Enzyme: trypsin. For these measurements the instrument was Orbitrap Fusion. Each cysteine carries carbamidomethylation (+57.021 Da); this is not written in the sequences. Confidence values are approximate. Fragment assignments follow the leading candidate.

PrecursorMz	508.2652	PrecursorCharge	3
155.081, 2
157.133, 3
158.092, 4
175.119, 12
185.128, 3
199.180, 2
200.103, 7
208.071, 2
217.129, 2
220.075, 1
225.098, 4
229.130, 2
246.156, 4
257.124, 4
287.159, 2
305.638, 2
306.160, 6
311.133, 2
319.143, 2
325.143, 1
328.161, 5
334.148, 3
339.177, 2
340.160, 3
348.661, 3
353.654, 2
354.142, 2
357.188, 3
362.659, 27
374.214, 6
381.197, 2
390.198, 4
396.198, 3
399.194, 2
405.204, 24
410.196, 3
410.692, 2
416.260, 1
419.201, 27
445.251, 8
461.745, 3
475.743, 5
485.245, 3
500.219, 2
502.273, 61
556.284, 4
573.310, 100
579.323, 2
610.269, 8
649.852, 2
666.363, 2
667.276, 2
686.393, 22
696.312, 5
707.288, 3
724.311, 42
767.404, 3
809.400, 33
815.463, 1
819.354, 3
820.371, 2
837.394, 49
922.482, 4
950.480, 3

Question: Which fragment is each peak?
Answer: {"y6+": 573.310, "y5+": 502.273, "b8+": 837.394, "b7+": 724.311, "a8+": 809.400, "b8++": 419.201, "b7++": 362.659, "y7+": 686.393, "y1+": 175.119, "b5+": 610.269, "y4+": 445.251, "AQ internal": 200.103, "y3+": 374.214, "a7+": 696.312, "b9++": 475.743, "AGAQ internal": 328.161, "b2+": 225.098, "a9+": 922.482, "y6-NH3+": 556.284, "y1-NH3+": 158.092, "y2+": 246.156, "GAQ internal": 257.124, "b9+": 950.480, "IA internal": 185.128, "IA-CO internal": 157.133, "b6++": 334.148, "y3-NH3+": 357.188, "b8-H2O++": 410.196, "b7-NH3+": 707.288, "y5-NH3+": 485.245, "y13++": 649.852, "y2-NH3+": 229.130, "b3+": 381.197, "b5++": 305.638, "b7-H2O++": 353.654, "b8-NH3++": 410.692, "y6++": 287.159, "b7-NH3++": 354.142, "b8-NH3+": 820.371, "b6-H2O++": 325.143}

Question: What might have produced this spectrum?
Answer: SHRNDGGLIAGAQAR (0.99)